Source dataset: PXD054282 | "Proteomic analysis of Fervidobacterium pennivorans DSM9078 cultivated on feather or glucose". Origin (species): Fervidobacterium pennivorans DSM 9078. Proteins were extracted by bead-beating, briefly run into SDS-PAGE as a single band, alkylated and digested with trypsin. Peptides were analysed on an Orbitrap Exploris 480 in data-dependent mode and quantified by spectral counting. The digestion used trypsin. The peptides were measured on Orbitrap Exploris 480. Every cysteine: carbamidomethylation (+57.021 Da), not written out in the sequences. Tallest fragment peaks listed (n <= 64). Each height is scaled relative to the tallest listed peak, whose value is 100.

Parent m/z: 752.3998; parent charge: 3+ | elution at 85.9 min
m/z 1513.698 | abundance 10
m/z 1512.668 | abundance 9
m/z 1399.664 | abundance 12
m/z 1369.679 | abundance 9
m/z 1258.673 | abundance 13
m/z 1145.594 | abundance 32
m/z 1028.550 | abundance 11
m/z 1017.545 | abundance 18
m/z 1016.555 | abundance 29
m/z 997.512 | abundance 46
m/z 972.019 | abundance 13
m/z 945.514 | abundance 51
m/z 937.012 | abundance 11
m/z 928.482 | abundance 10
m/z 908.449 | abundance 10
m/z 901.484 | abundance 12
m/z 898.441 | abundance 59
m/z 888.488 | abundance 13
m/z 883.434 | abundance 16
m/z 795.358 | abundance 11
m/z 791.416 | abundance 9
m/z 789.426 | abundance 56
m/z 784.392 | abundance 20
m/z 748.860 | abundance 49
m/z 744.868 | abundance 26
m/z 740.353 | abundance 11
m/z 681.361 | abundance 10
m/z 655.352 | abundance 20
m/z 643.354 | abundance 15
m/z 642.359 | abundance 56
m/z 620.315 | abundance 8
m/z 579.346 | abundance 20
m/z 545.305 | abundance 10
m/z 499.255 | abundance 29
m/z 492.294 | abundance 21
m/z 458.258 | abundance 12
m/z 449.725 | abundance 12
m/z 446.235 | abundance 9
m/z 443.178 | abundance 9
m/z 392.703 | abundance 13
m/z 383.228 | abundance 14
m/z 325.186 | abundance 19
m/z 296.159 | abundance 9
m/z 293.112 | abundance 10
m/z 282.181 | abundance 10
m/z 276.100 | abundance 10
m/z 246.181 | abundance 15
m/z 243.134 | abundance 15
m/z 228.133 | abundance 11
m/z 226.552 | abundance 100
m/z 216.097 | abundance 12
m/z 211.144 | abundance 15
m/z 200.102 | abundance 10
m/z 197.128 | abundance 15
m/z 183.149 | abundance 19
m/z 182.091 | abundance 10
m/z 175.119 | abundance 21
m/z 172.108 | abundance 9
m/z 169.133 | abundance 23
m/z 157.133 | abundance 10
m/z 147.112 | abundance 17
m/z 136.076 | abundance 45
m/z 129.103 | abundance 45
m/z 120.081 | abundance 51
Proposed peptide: HAVALYENVLEAGVFPVSSPR
Est. probability: 99%
Molecular formula: C103H159N27O30 | Precursor mass error: +1.3 ppm | Matched intensity: 53% | From protein: Nucleotide sugar dehydrogenase (Ferpe_0090, H9U9Q9) | Residues: 190-210 | Protein's organism: Fervidobacterium pennivorans | Measured neutral mass: 2254.178 Da
Fragment annotation: {"175.119": "y1", "446.235": "y4", "545.305": "y5", "642.359": "y6", "789.426": "y7", "888.488": "y8", "945.514": "y9", "1016.555": "y10", "1145.594": "y11", "1258.673": "y12", "492.294": "b5", "655.352": "b6", "784.392": "b7", "392.703": "b7++", "898.441": "b8", "449.725": "b8++", "997.512": "b9", "499.255": "b9++", "620.315": "b11++", "928.482": "y9-NH3", "169.133": "internal PV-CO", "197.128": "internal PV", "228.133": "internal AGV", "243.134": "internal LE", "293.112": "internal YE", "120.081": "imm. F", "136.076": "imm. Y"}